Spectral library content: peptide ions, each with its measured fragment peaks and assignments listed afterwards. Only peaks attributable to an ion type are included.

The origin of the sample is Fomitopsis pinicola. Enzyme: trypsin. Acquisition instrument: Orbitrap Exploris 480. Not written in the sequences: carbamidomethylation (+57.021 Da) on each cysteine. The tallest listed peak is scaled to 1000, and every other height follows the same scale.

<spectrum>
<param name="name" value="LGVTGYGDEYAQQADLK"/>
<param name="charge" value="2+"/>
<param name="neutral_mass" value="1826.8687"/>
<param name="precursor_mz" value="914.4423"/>
<m_z>129.103 136.076 147.113 171.113 201.123 258.146 260.198 270.182 315.167 336.121 375.223 446.260 574.321 591.306 702.377 773.416 936.477 1065.524 1180.570 1181.570 1237.572 1400.646 1457.647 1558.722</m_z>
<y>265 451 222 302 131 201 309 159 144 147 133 230 244 152 316 443 503 327 189 205 1000 260 513 207</y>
<assignment>"y1-H2O" "immonium Y" "y1" "b2" "int. VT" "int. GVT" "y2" "b3" "int. GVTG" "int. YGD" "y3" "y4" "y5" "b6" "y6" "y7" "y8" "y9" "y10" "y10 M+1" "y11" "y12" "y13" "y14"</assignment>
</spectrum>
Est. probability: 0.99

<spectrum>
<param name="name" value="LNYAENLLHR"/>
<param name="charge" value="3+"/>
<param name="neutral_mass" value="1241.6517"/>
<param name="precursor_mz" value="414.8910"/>
<m_z>136.076 175.119 200.138 211.108 228.134 312.179 326.693 425.261 426.739 508.269 538.344 652.387 764.404 781.438 852.469</m_z>
<y>1000 685 101 316 310 531 99 615 126 112 252 485 115 536 640</y>
<assignment>"immonium Y" "y1" "a2" "b2-NH3" "b2" "y2" "y5(2+)" "y3" "y7(2+)" "y8(2+)" "y4" "y5" "y6-NH3" "y6" "y7"</assignment>
</spectrum>
Est. probability: 0.99

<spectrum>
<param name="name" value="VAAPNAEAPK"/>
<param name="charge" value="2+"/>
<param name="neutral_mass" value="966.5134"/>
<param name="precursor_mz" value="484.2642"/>
<m_z>129.103 130.087 143.118 147.113 171.113 242.148 244.167 315.168 363.694 629.335 706.349 726.373 797.411 868.451</m_z>
<y>584 402 624 474 1000 128 233 314 630 263 200 565 277 131</y>
<assignment>"y1-H2O" "y1-NH3" "a2" "y1" "b2" "b3" "y2" "y6(2+)" "y7(2+)" "y6" "b8-H2O" "y7" "y8" "y9"</assignment>
</spectrum>
Est. probability: 0.99

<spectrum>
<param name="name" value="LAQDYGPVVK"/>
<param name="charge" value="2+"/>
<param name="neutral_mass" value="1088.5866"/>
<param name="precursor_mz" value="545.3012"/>
<m_z>129.102 130.085 136.076 147.113 157.134 169.134 185.128 197.128 244.093 246.181 389.212 442.308 444.236 499.326 662.388 777.416 888.449 905.472 976.511</m_z>
<y>634 195 419 344 1000 338 447 161 250 275 187 319 381 637 565 677 657 343 441</y>
<assignment>"y1-H2O" "y1-NH3" "immonium Y" "y1" "a2" "int. PV-CO" "b2" "int. PV" "int. QD" "y2" "y7(2+)" "y4" "y8-H2O(2+)" "y5" "y6" "y7" "y8-NH3" "y8" "y9"</assignment>
</spectrum>
Est. probability: 0.85
Close rivals: IAQDYGPVVK, probability 0.10

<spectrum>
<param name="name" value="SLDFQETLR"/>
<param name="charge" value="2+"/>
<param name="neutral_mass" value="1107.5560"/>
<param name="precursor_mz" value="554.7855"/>
<m_z>120.080 173.128 175.120 201.124 316.152 518.293 646.352 908.447</m_z>
<y>888 1000 271 446 201 230 291 714</y>
<assignment>"immonium F" "a2" "y1" "b2" "b3" "y4" "y5" "y7"</assignment>
</spectrum>
Est. probability: 0.99